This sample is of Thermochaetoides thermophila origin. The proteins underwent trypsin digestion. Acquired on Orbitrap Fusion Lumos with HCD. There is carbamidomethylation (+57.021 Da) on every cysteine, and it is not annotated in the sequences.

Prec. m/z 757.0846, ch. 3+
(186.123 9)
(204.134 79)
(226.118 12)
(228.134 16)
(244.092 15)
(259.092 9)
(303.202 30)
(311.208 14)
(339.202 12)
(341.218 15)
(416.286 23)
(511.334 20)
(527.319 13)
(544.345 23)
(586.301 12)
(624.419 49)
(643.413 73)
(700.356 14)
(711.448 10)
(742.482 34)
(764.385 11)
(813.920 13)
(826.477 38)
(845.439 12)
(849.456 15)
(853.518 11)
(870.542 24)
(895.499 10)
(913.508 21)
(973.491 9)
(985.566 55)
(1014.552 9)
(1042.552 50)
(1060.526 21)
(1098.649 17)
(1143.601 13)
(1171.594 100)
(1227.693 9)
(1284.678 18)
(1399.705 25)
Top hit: IRQLLSDSEELDQVVQLVGK
Estimated probability: 99%
Alternative assignments: none
PTMs: none; Calculated monoisotopic mass: 2268.2325 Da; Precursor mass error: -0.2 ppm; Explained intensity: 90%; Backbone bonds with an ion: 15 of 19; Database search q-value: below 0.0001; Protein match: V-type proton ATPase catalytic subunit A (CTHT_0027860, G0S792); Position in protein: 677-696; Organism: Chaetomium thermophilum; Measured neutral mass: 2268.232 Da
Annotation:
186.12 y2-H2O
204.13 y2
228.13 internal QV
244.09 internal DQ
259.09 internal EE
303.20 y3
341.22 internal VQL
416.29 y4
511.33 b4
527.32 y5-NH3
544.35 y5
586.30 b10^2+
624.42 b5
643.41 y6
700.36 b12^2+
711.45 b6
742.48 y7
764.39 b13^2+
813.92 b14^2+
826.48 b7
853.52 y8-NH3
870.54 y8
895.50 b8-H2O
913.51 b8
985.57 y9
1014.55 a9
1042.55 b9
1098.65 y10
1143.60 a10
1171.59 b10
1227.69 y11
1284.68 b11
1399.71 b12